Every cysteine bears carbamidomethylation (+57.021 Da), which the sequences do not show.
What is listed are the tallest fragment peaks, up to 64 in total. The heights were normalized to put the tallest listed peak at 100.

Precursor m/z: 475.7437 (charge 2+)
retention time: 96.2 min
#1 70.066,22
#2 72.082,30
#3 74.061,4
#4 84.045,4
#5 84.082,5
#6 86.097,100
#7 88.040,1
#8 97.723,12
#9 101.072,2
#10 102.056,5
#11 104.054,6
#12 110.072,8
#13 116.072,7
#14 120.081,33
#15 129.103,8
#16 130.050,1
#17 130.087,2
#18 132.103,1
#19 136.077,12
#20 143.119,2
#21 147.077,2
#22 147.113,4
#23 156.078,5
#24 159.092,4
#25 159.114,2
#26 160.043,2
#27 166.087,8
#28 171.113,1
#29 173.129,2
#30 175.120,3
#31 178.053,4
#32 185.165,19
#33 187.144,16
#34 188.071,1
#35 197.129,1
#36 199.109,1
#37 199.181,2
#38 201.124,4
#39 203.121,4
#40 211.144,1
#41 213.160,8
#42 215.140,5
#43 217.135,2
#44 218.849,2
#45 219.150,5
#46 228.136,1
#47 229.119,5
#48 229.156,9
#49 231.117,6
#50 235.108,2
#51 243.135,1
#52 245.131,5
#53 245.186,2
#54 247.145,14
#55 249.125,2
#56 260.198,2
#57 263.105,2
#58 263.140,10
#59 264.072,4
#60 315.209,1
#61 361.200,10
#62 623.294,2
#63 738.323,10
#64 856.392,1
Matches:
* LVDFDWR: 0.70
* anything else: 0.30
Interpreted peaks:
- y1 +R, 175.120
- y2 +W, 361.200
- y4 +FD, 623.294
- y5 +D, 738.323
- b2 +LV, 213.160
- a2, 185.165
- internal DF-CO, 235.108
- internal DF, 263.105
- V immonium, 72.082
- L/I immonium, 86.097
- D immonium, 88.040
- F immonium, 120.081
- W immonium, 159.092

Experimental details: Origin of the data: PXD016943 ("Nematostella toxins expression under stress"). Species of origin: Nematostella vectensis. The protease here was trypsin. Fragmentation: HCD; instrument: Q Exactive.